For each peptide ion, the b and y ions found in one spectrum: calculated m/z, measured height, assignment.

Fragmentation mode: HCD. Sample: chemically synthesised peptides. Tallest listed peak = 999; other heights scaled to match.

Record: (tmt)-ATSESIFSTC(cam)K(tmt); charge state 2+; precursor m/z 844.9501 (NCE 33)
1. 301.207 (749) (b1)
2. 376.276 (549) (y1)
3. 402.255 (460) (b2)
4. 489.287 (240) (b3)
5. 536.306 (480) (y2)
6. 618.330 (669) (b4)
7. 637.354 (440) (y3)
8. 705.362 (709) (b5)
9. 724.386 (729) (y4)
10. 818.446 (709) (b6)
11. 871.455 (999) (y5)
12. 965.514 (460) (b7)
13. 984.539 (230) (y6)
14. 1052.546 (240) (b8)
15. 1071.571 (440) (y7)
16. 1153.594 (110) (b9)
17. 1200.613 (130) (y8)
18. 1287.645 (250) (y9)
19. 1313.625 (60) (b10)
20. 1388.693 (330) (y10)

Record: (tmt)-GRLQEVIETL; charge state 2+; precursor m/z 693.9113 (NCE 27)
1. 233.150 (285) (y2)
2. 456.777 (143) (b6^2+)
3. 513.319 (285) (b7^2+)
4. 577.840 (999) (b8^2+)
5. 628.364 (856) (b9^2+)

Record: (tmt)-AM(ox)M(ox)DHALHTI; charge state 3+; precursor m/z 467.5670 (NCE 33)
1. 132.102 (350) (y1)
2. 233.150 (999) (y2)
3. 301.207 (140) (b1)
4. 346.198 (210) (y6^2+)
5. 370.208 (180) (y3)
6. 424.186 (839) (b5^2+)
7. 448.243 (130) (b2)
8. 459.704 (919) (b6^2+)
9. 516.246 (799) (b7^2+)
10. 554.330 (150) (y5)
11. 584.776 (330) (b8^2+)
12. 635.299 (90) (b9^2+)
13. 710.305 (110) (b4)
14. 918.401 (110) (b6)
15. 1031.485 (160) (b7)

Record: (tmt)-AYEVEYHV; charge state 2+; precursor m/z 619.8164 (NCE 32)
1. 255.145 (769) (y2)
2. 301.207 (70) (b1)
3. 418.208 (180) (y3)
4. 464.271 (60) (b2)
5. 561.277 (270) (b7^2+)
6. 593.313 (260) (b3)
7. 646.320 (20) (y5)
8. 692.382 (270) (b4)
9. 821.424 (999) (b5)
10. 984.488 (669) (b6)

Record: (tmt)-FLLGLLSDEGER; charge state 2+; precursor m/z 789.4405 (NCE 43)
1. 175.119 (649) (y1)
2. 304.162 (30) (y2)
3. 361.183 (519) (y3)
4. 377.239 (999) (b1)
5. 490.226 (889) (y4)
6. 490.323 (599) (b2)
7. 603.407 (220) (b3)
8. 605.253 (50) (y5)
9. 660.428 (420) (b4)
10. 692.285 (60) (y6)
11. 773.512 (240) (b5)
12. 805.369 (50) (y7)
13. 886.596 (50) (b6)
14. 918.453 (30) (y8)
15. 973.628 (20) (b7)
16. 975.474 (130) (y9)
17. 1088.558 (110) (y10)
18. 1201.642 (100) (y11)
19. 1403.762 (30) (b11)

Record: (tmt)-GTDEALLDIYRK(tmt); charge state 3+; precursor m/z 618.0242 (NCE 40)
1. 287.192 (150) (b1)
2. 376.276 (110) (y1)
3. 388.239 (130) (b2)
4. 404.766 (400) (y4^2+)
5. 503.266 (999) (b3)
6. 518.821 (100) (y6^2+)
7. 575.363 (60) (y7^2+)
8. 610.882 (280) (y8^2+)
9. 632.309 (859) (b4)
10. 675.403 (380) (y9^2+)
11. 703.346 (839) (b5)
12. 732.917 (90) (y10^2+)
13. 783.440 (120) (y11^2+)
14. 808.524 (110) (y4)
15. 816.430 (190) (b6)
16. 923.551 (40) (y5)
17. 1036.635 (120) (y6)
18. 1044.541 (120) (b8)
19. 1149.719 (60) (y7)
20. 1220.756 (60) (y8)

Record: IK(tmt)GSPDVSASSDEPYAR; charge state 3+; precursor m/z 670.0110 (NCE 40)
1. 175.119 (559) (y1)
2. 236.178 (30) (b2^2+)
3. 246.156 (70) (y2)
4. 409.219 (50) (y3)
5. 414.245 (100) (b6^2+)
6. 471.349 (230) (b2)
7. 506.272 (999) (y4)
8. 528.371 (120) (b3)
9. 615.403 (699) (b4)
10. 635.315 (769) (y5)
11. 750.342 (170) (y6)
12. 827.482 (420) (b6)
13. 837.374 (290) (y7)
14. 924.406 (689) (y8)
15. 926.551 (40) (b7)
16. 995.443 (350) (y9)
17. 1082.475 (589) (y10)
18. 1296.570 (70) (y12)
19. 1393.623 (40) (y13)